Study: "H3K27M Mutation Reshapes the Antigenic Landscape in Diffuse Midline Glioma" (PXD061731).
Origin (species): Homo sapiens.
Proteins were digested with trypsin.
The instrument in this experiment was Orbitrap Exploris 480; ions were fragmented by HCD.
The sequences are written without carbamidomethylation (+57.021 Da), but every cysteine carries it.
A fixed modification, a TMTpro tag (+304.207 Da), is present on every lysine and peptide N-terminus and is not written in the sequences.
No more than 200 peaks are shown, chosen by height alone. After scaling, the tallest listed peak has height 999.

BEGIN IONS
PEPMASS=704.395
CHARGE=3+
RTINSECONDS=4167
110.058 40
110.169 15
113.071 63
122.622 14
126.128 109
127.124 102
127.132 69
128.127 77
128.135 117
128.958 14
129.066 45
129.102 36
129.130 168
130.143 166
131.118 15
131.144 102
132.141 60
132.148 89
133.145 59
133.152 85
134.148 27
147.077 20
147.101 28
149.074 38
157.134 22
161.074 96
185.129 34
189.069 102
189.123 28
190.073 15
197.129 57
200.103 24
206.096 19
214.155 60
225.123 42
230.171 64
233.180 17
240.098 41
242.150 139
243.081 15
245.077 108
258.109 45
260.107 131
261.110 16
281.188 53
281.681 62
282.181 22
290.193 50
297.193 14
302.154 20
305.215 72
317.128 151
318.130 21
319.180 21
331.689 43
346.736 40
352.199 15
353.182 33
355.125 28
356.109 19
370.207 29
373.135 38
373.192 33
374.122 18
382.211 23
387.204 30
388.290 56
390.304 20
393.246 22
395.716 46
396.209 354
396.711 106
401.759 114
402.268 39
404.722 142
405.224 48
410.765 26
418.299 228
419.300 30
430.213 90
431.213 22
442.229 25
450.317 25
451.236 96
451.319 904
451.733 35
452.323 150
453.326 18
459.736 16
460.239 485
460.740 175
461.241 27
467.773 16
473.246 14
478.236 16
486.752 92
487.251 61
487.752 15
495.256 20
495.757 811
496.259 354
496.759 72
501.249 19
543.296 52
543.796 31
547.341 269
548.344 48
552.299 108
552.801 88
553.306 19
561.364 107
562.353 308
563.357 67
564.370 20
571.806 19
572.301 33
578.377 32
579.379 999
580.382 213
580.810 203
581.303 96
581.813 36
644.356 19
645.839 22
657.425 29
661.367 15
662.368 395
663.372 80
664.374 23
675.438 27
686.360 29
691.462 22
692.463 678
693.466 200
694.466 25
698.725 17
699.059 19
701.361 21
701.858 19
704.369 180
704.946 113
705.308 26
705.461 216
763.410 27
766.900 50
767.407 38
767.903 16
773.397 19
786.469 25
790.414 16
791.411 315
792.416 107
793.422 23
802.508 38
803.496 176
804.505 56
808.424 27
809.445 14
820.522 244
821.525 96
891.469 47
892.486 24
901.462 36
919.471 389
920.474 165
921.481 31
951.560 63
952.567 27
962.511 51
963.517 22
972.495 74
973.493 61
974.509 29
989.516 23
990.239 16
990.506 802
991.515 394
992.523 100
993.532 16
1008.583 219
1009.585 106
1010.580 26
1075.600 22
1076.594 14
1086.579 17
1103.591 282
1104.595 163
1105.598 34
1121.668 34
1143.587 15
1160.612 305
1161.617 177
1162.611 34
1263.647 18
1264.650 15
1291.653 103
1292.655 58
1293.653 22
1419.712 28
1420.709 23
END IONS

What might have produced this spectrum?
IEDEQALGMQLQK, probability 99%

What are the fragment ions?
y2 (579.379); y1 (451.319); b6 (990.506); y3 (692.463); b3 (662.368); b6 isotope (991.515); b5 (919.471); b4 (791.411); y2-NH3 (562.353); b8 (1160.612); b7 (1103.591); b2 (547.341); y4 (820.522); b1 (418.299); y6 (1008.583); y2 isotope (580.382); y3 isotope (693.466); b8 isotope (1161.617); y4-NH3 (803.496); reporter ion (129.130); reporter ion (130.143); b5 isotope (920.474); b7 isotope (1104.595); GMQ internal (317.128); y1 isotope (452.323); QL internal (242.150); MQ internal (260.107); reporter ion (128.135); reporter ion (126.128); ED internal (245.077); b4 isotope (792.416); y2-H2O (561.364); y6 isotope (1009.585); b9 (1291.653); reporter ion (127.124); GM internal (189.069); reporter ion (131.144); b6 2nd isotope (992.523); GM-CO internal (161.074); y4 isotope (821.525); LGMQ internal (430.213); reporter ion (132.148); reporter ion (133.152); b3 isotope (663.372); reporter ion (128.127); b6-H2O (972.495); whole tag (305.215); reporter ion (127.132); y2-NH3 isotope (563.357); y5 (951.560); y2-NH3++ (281.681); b6-H2O isotope (973.493); reporter ion (132.141); QL-CO internal (214.155); reporter ion (133.145); b9 isotope (1292.655); y4-NH3 isotope (804.505); a6 (962.511); y2++ (290.193); b2 isotope (548.344); a5 (891.469); EQ internal (258.109); EQ-H2O internal (240.098); y3++ (346.736); y4-H2O (802.508); DEQ internal (373.135); b5-H2O (901.462); AL internal (185.129); b8 2nd isotope (1162.611); b7 2nd isotope (1105.598); y7 (1121.668); MQL internal (373.192); b5 2nd isotope (921.481); b1 isotope (419.300); QLQ internal (370.207); b6-H2O 2nd isotope (974.509); b10 (1419.712); DEQ-H2O internal (355.125); y5 isotope (952.567); y3-NH3 (675.438); reporter ion (134.148); a4 (763.410); y6 2nd isotope (1010.580); y4++ (410.765); y3 2nd isotope (694.466); EQAL internal (442.229); a5 isotope (892.486); QA internal (200.103); b10 isotope (1420.709); b3 2nd isotope (664.374); b4 2nd isotope (793.422); y2-NH3++ isotope (282.181); AL-CO internal (157.134); a6 isotope (963.517); b9 2nd isotope (1293.653); LGMQ internal isotope (431.213); a7 (1075.600); GMQ internal isotope (318.130); y2-NH3 2nd isotope (564.370); LGM internal (302.154); a1 (390.304); MQLQ internal (501.249); b4-H2O (773.397); EDE-H2O internal (356.109); precursor-NH3+++ isotope (699.059); b3-H2O (644.356); y1 2nd isotope (453.326); a9 (1263.647); EDE internal (374.122); precursor-NH3+++ (698.725); b6 3rd isotope (993.532); y5-NH3++ (467.773); MQ internal isotope (261.110); b8-NH3 (1143.587); a9 isotope (1264.650); GM internal isotope (190.073); a7 isotope (1076.594)